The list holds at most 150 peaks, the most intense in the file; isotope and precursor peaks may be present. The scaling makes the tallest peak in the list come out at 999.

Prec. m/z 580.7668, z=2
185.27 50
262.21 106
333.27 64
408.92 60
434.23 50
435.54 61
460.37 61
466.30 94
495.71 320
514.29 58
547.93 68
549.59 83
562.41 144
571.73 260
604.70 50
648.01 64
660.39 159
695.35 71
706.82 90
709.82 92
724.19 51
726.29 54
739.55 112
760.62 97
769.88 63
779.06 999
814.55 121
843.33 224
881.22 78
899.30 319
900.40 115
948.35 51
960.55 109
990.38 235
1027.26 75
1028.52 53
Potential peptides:
1. GLFDDFGFKD - 0.99
Theoretical neutral mass: 1159.5186 Da; Backbone bonds with an ion: 5 of 9; From protein: Leucine carboxyl methyltransferase 1 homolog (Os06g0140100, Q5VPE9); Location: 331-340; Species: Oryza sativa; Observed mass: 1159.519 Da
Assigned peaks: 262.21 (y2) | 466.30 (y4) | 495.71 (y8^2) | 514.29 (b9^2) | 571.73 (precursor-H2O^2) | 695.35 (b6) | 843.33 (y7) | 881.22 (b8-H2O) | 899.30 (b8) | 900.40 (b8 13C) | 990.38 (y8)

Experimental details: The material is from Oryza sativa. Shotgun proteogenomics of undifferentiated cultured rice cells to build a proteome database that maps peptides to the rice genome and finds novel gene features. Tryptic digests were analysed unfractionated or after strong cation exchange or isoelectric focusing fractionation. Proteins were digested with trypsin. The mass spectrometer was LTQ Orbitrap. Fragments were measured at unit resolution, so match them within 0.5 m/z.